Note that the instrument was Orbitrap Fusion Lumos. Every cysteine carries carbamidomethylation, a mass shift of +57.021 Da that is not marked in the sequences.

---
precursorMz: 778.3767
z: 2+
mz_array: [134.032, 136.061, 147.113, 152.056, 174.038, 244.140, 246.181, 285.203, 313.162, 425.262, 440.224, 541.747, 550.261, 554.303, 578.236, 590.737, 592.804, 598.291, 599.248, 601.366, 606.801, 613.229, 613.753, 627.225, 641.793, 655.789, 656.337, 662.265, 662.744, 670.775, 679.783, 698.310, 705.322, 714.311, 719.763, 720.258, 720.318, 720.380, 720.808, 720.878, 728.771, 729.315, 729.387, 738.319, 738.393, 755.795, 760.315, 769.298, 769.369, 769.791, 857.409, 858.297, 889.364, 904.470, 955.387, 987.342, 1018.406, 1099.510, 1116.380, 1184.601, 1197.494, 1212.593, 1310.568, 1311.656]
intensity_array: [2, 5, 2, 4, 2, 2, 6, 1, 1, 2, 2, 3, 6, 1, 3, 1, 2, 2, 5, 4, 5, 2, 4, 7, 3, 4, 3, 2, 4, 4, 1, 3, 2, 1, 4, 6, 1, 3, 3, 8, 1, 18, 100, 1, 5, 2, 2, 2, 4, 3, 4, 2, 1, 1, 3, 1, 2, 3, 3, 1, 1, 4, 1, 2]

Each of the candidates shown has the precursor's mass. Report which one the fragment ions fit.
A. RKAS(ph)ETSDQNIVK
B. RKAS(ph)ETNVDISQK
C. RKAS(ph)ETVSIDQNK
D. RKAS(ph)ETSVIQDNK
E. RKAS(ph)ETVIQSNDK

A (RKAS(ph)ETSDQNIVK).

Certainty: fairly confident
Ions assigned: {"precursor-H3PO4²⁺": 729.387, "b10-H3PO4²⁺": 550.261, "y2": 246.181, "b10²⁺": 599.248, "b11-H3PO4²⁺": 606.801, "b8-H3PO4": 857.409, "precursor-H2O²⁺": 769.369, "b11²⁺": 655.789, "y5": 601.366, "b11-H3PO4": 1212.593, "b8": 955.387, "b10-H3PO4": 1099.510, "b12-H3PO4²⁺": 656.337, "y1": 147.113, "b12²⁺": 705.322, "b12-H3PO4": 1311.656, "b4-H3PO4": 425.262, "b10": 1197.494, "b11": 1310.568, "y8": 904.470, "b10-NH3²⁺": 590.737, "b5-H3PO4": 554.303, "b2": 285.203}